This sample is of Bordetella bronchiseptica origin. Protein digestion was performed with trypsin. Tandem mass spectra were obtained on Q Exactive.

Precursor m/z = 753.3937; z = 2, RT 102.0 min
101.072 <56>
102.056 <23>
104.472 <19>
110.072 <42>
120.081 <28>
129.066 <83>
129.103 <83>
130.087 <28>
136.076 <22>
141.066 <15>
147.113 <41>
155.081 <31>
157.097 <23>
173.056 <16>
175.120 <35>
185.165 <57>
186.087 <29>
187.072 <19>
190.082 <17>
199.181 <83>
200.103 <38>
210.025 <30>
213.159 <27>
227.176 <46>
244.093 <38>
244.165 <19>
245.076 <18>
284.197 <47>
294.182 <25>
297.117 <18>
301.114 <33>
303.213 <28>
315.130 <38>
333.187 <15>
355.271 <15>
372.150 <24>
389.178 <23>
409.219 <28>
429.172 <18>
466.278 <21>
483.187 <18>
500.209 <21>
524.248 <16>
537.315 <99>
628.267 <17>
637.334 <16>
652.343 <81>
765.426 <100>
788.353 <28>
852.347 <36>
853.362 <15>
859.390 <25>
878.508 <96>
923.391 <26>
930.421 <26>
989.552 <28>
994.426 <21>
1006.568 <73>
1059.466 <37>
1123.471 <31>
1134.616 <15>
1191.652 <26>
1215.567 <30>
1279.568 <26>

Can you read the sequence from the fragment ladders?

The precursor sits at m/z 753.3937 with charge 2+, so the neutral mass is 1504.773 Da.

y ions, from the C-terminus, starting at water plus a proton (19.018):
y1 147.113: +128.095 = K
y2 303.213: +156.100 = R
y3 466.278: +163.065 = Y
y4 537.315: +71.037 = A
y5 652.343: +115.028 = D
y6 765.426: +113.083 = L/I
y7 878.508: +113.082 = L/I
y8 1006.568: +128.060 = Q
y9 1134.616: +128.048 = Q
y10 1191.652: +57.036 = G
Gap between the last y ion and the whole peptide (MH+): 314.13 = a gap that may be Q + W (this step gives no order)

Stepping through the b ions from the N-terminus, beginning from a proton (1.007):
b? 129.066: +128.059 = a gap that may be Q, or A + G (this step gives no order)
b? 200.103: +71.037 = A
b? 315.130: +115.027 = D
b? 372.150: +57.020 = G
b? 500.209: +128.059 = Q
b? 628.267: +128.058 = Q

Putting the steps together: [128.059]ADGQQLLDAYRK. This is not a full sequence. Any L could be I.

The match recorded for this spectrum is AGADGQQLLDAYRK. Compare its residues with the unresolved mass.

- AG: calculated 128.059, observed 128.059
Peptide mass: 1504.763 Da (calculated).

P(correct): 0.90
Annotated peaks:
y1 +K: 147.113
y2 +R: 303.213
y3 +Y: 466.278
y4 +A: 537.315
y5 +D: 652.343
y6 +L: 765.426
y7 +L: 878.508
y8 +Q: 1006.568
y9 +Q: 1134.616
y10 +G: 1191.652
b2 +AG: 129.066
b3 +A: 200.103
b4 +D: 315.130
b5 +G: 372.150
b6 +Q: 500.209
b7 +Q: 628.267
y1-H2O: 129.103
y1-NH3: 130.087
b4-H2O: 297.117
b6-NH3: 483.187
a2: 101.072
internal DG: 173.056
internal GQ: 186.087
internal AD: 187.072
internal GAD: 244.093
internal DGQ: 301.114
internal DGQQ: 429.172
Y immonium: 136.076
Likely also present: LIGVEAAGEGM[Oxidation]ETGR (2+, m/z 753.36): y1 175.120, b2 227.176, b3 284.197, y3 333.187, y8 852.347, y9 923.391, y10 994.426, y11 1123.471